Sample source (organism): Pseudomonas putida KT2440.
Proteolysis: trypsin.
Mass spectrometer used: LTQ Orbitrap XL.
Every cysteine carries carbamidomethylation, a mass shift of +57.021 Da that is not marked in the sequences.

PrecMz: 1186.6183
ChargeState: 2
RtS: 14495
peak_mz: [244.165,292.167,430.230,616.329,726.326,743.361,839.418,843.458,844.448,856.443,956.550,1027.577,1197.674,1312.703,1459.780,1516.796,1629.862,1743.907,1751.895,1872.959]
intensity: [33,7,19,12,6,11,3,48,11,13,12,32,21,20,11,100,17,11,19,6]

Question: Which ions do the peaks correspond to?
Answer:
m/z 244.17: y2+ +PK
m/z 430.23: y4+ +GE
m/z 616.33: y6+ +SV
m/z 843.46: y9+ +GGL
m/z 956.55: y10+ +I
m/z 1027.58: y11+ +A
m/z 1197.67: y13+ +GL
m/z 1312.70: y14+ +D
m/z 1459.78: y15+ +F
m/z 1516.80: y16+ +G
m/z 1629.86: y17+ +I
m/z 1743.91: y18+ +N
m/z 1872.96: y19+ +E
m/z 743.36: b7+
m/z 856.44: b8+ +I
m/z 726.33: b7-NH3+
m/z 839.42: b8-NH3+

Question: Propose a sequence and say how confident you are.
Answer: SLEGLENIGFDGLAIGGLSVGEPK, almost certain, 99%

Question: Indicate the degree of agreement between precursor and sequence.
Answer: m/z calculated: 1186.6208. Resulting error: -2.1 ppm.